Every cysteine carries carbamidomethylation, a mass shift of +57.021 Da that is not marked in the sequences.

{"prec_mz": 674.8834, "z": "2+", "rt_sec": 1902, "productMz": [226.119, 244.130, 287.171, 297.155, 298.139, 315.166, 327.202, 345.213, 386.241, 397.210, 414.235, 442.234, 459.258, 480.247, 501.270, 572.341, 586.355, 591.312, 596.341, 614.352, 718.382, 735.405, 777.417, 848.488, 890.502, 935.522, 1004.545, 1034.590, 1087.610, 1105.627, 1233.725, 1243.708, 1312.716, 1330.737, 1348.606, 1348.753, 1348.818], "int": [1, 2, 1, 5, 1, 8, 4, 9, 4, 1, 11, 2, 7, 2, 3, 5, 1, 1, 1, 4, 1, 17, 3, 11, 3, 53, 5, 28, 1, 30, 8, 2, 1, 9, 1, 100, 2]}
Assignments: 345.213 = y3 +PTK, 459.258 = y4 +N, 572.341 = y5 +L, 735.405 = y6 +Y, 848.488 = y7 +I, 935.522 = y8 +S, 1034.590 = y9 +V, 1105.627 = y10 +A, 1233.725 = y11 +K, 244.130 = b2 +DK, 315.166 = b3 +A, 414.235 = b4 +V, 501.270 = b5 +S, 614.352 = b6 +I, 777.417 = b7 +Y, 890.502 = b8 +L, 1004.545 = b9 +N, 327.202 = y3-H2O, 442.234 = y4-NH3, 718.382 = y6-NH3, 1087.610 = y10-H2O, 226.119 = b2-H2O, 297.155 = b3-H2O, 298.139 = b3-NH3, 397.210 = b4-NH3, 596.341 = b6-H2O, 287.171 = a3, 386.241 = a4, 586.355 = a6, 1348.753 = p
Interpretation: DKAVSIYLNPTK
Est. probability: 0.99
PTMs: none; Calculated monoisotopic mass: 1347.7398 Da; Mass error: +9.2 ppm; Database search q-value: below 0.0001; Source protein: T9SS C-terminal target domain-containing protein (D1632_13610, A0A3M7L9H3); Organism: Chryseobacterium nematophagum; Order not shown by the fragments: P10-K12

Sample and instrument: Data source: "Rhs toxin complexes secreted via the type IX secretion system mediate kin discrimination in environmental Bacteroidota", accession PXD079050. Origin (species): Chryseobacterium nematophagum. Recorded for this sample: material: culture supernatant (secreted proteins); genotype: wild type; time: overnight culture; extract: TCA precipitation. Proteolytic enzyme: trypsin. Recorded on timsTOF HT.